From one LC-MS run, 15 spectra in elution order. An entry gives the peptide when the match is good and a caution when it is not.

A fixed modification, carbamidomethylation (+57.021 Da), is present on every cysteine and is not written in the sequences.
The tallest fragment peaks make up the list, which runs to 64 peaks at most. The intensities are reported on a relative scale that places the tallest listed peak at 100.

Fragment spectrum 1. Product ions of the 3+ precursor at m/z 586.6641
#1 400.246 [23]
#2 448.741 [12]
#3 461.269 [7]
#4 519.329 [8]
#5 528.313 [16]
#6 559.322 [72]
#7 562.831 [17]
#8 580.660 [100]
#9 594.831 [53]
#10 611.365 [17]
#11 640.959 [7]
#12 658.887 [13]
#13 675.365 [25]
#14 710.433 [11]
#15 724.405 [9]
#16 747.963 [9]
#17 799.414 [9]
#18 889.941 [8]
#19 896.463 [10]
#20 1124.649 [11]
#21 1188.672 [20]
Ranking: {"QAIEKPGLFVM[+15.9949]KPQR": "fairly confident"}
Backbone bonds with an ion: 4 of 14
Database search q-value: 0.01
What each peak is:
mz,ion
675.365,y5
1188.672,y10
594.831,y10^2+
658.887,y11^2+
724.405,b7
611.365,y5-CH4SO
710.433,y6-CH4SO
580.660,precursor-H2O^3+

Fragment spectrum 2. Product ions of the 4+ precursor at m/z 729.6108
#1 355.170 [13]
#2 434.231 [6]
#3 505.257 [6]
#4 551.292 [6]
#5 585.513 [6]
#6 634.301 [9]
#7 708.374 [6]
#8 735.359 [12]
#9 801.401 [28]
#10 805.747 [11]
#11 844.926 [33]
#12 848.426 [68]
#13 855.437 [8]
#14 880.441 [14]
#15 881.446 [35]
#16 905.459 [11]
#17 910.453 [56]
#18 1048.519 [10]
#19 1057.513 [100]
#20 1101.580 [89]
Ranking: {"DASVETAKPDAAASGEGEKPVAVTEAEGTK": "fairly confident"}
Backbone bonds with an ion: 14 of 29
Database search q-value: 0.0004
What each peak is:
mz,ion
434.231,y4
505.257,y5
634.301,y6
735.359,y7
905.459,y9
1101.580,y11
551.292,y11^2+
708.374,y14^2+
801.401,y16^2+
844.926,y17^2+
880.441,y18^2+
1057.513,y22^2+
848.426,y26^3+
881.446,y27^3+
910.453,y28^3+
1048.519,y22-H2O^2+

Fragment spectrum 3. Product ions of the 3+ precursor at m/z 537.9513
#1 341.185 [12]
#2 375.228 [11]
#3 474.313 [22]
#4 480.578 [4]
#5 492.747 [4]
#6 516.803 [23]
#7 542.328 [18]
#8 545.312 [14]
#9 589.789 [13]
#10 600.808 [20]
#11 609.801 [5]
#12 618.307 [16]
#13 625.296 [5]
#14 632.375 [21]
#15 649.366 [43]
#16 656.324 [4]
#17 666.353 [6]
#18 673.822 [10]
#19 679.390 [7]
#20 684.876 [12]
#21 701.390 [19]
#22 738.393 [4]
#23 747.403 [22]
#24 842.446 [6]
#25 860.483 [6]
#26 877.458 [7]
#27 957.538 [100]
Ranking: {"GGEAPDKPIDSAVLSR": "fairly confident"}
Backbone bonds with an ion: 6 of 15
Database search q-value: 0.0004
What each peak is:
mz,ion
632.375,y6
747.403,y7
860.483,y8
957.538,y9
649.366,y12^2+
684.876,y13^2+
341.185,internal PDK

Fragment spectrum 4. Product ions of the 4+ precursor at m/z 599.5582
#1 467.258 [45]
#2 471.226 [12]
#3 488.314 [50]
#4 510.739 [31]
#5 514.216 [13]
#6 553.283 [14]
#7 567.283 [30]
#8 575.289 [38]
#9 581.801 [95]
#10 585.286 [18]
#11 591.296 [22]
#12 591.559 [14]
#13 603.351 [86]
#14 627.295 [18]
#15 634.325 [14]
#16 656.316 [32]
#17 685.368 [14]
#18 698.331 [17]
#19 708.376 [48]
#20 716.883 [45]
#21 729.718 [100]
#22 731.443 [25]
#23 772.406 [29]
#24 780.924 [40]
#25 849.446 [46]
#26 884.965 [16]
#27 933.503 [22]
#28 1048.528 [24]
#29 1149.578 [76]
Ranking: {"AHASM[+15.9949]LAHQGLITDSDKDSILR": "confident"}
Backbone bonds with an ion: 15 of 21
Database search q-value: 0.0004
What each peak is:
mz,ion
488.314,y4
603.351,y5
731.443,y6
933.503,y8
467.258,y8^2+
1048.528,y9
1149.578,y10
575.289,y10^2+
716.883,y13^2+
780.924,y14^2+
849.446,y15^2+
884.965,y16^2+
729.718,y20^3+
581.801,y21^4+
514.216,b5
627.295,b6
698.331,b7
510.739,b10^2+
567.283,b11^2+
708.376,y13-NH3^2+
772.406,y14-NH3^2+

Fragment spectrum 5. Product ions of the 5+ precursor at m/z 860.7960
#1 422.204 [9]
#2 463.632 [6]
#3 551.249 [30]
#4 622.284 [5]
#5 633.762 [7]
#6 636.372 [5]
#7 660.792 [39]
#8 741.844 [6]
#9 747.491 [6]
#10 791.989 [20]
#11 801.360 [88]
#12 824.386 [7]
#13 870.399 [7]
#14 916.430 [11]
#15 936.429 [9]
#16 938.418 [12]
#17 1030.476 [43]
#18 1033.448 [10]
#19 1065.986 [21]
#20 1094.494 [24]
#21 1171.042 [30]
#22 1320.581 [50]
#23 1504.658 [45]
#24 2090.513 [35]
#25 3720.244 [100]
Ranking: {"EPVNEAPSPVALAEEQKEDHDNNNAPPSPESSEEEEEKK": "tentative"}
What each peak is:
mz,ion
1094.494,y9
1320.581,y11
660.792,y11^2+
1504.658,y13
801.360,y14^2+
824.386,b8
422.204,b4-H2O
551.249,b5-H2O
622.284,b6-H2O

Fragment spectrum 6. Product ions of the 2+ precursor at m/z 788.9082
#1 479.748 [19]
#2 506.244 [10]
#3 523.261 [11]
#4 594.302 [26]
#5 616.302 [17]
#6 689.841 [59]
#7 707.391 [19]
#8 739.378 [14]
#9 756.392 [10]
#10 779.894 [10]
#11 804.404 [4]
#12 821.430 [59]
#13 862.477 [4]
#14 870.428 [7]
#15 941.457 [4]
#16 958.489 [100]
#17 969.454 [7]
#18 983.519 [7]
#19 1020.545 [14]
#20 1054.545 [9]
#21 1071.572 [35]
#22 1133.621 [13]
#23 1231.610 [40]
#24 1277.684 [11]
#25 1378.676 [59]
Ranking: {"VVFCIHNIAYQGR": "confident"}
Backbone bonds with an ion: 9 of 12
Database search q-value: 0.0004
What each peak is:
mz,ion
523.261,y4
594.302,y5
707.391,y6
821.430,y7
958.489,y8
479.748,y8^2+
1071.572,y9
1231.610,y10
616.302,y10^2+
1378.676,y11
689.841,y11^2+
739.378,y12^2+
506.244,b4
756.392,b6
870.428,b7
983.519,b8
1054.545,b9
804.404,y7-NH3
941.457,y8-NH3
779.894,precursor-H2O^2+

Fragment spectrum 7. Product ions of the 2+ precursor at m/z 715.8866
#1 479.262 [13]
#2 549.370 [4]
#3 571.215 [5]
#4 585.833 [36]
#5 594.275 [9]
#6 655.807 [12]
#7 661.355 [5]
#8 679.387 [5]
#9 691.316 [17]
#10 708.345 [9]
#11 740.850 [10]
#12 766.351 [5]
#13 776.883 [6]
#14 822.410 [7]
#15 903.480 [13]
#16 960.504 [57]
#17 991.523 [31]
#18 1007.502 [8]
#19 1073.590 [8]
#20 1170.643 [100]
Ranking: {"M[+15.9949]IPIGPLVSSSEGK": "fairly confident"}
Backbone bonds with an ion: 5 of 13
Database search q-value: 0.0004
What each peak is:
mz,ion
594.275,y6
903.480,y9
960.504,y10
1073.590,y11
1170.643,y12

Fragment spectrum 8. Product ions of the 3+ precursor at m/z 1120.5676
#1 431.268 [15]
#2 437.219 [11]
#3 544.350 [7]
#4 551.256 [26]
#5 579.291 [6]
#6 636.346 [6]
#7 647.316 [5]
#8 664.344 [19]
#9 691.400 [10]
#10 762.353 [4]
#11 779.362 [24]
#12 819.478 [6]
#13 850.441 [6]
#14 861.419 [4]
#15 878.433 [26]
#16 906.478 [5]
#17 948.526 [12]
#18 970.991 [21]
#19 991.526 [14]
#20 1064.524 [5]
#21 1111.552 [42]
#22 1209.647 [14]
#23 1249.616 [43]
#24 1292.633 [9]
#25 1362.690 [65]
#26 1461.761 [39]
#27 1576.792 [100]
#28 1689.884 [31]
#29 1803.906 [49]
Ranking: no peptide assigned

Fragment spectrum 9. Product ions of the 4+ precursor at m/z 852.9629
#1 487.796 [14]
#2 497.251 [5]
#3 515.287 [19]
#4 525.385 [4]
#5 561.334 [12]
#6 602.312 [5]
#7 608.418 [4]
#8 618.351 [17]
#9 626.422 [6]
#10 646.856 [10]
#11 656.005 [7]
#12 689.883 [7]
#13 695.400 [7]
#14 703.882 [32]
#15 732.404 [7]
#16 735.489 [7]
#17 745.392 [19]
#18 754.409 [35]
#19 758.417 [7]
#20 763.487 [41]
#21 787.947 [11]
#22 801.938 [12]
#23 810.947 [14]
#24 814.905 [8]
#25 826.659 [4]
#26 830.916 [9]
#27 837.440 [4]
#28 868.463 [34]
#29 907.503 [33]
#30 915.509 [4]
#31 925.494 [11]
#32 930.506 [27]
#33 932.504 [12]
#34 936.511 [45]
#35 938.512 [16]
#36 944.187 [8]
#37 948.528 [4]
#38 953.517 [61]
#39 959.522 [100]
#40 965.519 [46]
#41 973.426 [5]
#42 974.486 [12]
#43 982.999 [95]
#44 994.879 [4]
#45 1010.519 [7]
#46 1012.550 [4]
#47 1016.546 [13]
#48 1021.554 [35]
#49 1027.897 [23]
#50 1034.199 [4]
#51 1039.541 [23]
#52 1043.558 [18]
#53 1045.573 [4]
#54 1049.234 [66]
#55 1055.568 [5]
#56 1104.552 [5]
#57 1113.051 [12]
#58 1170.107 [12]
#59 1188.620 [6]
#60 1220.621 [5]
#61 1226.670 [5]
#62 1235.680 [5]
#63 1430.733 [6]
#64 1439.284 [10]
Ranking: no confident match

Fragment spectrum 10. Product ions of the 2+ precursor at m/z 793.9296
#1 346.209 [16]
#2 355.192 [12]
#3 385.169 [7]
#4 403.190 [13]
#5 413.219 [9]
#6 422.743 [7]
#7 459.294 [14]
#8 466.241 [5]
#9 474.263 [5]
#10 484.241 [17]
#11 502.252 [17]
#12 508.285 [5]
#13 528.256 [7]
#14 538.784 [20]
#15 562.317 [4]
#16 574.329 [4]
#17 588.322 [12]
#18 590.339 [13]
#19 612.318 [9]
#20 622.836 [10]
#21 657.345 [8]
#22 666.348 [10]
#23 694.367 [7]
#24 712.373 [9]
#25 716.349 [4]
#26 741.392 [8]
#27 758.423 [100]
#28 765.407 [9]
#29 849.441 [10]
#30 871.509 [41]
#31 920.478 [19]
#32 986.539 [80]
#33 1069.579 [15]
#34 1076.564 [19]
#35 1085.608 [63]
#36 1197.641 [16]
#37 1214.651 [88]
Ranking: {"VSSVEVDLPAMLAQK": "confident"}
Backbone bonds with an ion: 8 of 14
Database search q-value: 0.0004
What each peak is:
mz,ion
346.209,y3
459.294,y4
590.339,y5
758.423,y7
871.509,y8
986.539,y9
1085.608,y10
1214.651,y11
502.252,b5
716.349,b7
741.392,y7-NH3
484.241,b5-H2O
612.318,internal PAMLAQ

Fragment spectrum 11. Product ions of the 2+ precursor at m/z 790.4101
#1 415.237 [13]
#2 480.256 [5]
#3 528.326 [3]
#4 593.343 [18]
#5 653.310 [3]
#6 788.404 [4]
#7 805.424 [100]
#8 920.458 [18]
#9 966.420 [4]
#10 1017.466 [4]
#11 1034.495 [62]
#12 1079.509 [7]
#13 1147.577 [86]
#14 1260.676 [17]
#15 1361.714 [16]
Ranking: {"FATILNDPDLASFR": "confident"}
Backbone bonds with an ion: 8 of 13
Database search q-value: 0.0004
What each peak is:
mz,ion
480.256,y4
593.343,y5
805.424,y7
920.458,y8
1034.495,y9
1147.577,y10
1260.676,y11
1361.714,y12
788.404,y7-NH3
1017.466,y9-NH3
415.237,b4-H2O
528.326,b5-H2O

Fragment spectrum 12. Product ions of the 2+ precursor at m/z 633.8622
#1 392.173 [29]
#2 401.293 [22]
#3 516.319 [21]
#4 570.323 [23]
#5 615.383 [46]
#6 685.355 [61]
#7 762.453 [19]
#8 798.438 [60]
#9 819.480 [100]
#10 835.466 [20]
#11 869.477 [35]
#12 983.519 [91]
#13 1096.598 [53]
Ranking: {"AVLNAIDYLFK": "confident"}
Backbone bonds with an ion: 6 of 10
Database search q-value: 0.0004
What each peak is:
mz,ion
570.323,y4
685.355,y5
798.438,y6
869.477,y7
983.519,y8
1096.598,y9

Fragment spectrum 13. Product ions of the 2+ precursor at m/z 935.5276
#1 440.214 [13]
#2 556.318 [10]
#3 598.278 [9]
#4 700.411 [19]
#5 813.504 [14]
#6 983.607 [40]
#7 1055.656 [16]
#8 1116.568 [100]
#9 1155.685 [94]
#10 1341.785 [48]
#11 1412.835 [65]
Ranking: {"DAATVASVTAGILGGANIIR": "fairly confident"}
Backbone bonds with an ion: 6 of 19
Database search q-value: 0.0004
What each peak is:
mz,ion
700.411,y7
813.504,y8
983.607,y10
1155.685,y12
1341.785,y14
1412.835,y15
440.214,b5-H2O
598.278,b7-H2O

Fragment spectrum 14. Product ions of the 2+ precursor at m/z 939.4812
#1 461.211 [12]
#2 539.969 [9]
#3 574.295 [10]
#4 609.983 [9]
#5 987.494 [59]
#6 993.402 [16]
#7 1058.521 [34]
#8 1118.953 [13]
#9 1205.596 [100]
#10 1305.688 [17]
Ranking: {"SMLELVFAPAEEWISR": "fairly confident"}
Backbone bonds with an ion: 5 of 15
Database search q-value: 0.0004
What each peak is:
mz,ion
987.494,y8
1058.521,y9
1205.596,y10
461.211,b4
574.295,b5

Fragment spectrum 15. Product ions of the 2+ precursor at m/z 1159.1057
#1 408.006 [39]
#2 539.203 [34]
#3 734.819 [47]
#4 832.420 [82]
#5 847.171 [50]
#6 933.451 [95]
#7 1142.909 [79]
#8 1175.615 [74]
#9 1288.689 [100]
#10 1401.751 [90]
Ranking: {"EMLSLVENLLEITPTISSGDR": "tentative"}
What each peak is:
mz,ion
832.420,y8
933.451,y9
1288.689,y12
1401.751,y13

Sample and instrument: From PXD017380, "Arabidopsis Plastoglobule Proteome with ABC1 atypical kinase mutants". Sample species: Arabidopsis thaliana. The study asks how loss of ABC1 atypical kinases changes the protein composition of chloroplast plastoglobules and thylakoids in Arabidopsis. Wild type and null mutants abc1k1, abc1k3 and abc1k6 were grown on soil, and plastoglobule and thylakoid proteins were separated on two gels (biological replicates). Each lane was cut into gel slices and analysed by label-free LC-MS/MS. The sample: strain: Col-0; time: 2.5 weeks growth; medium: soil, 16 hour photoperiod. Proteins were proteolysed with trypsin. Run on Q Exactive.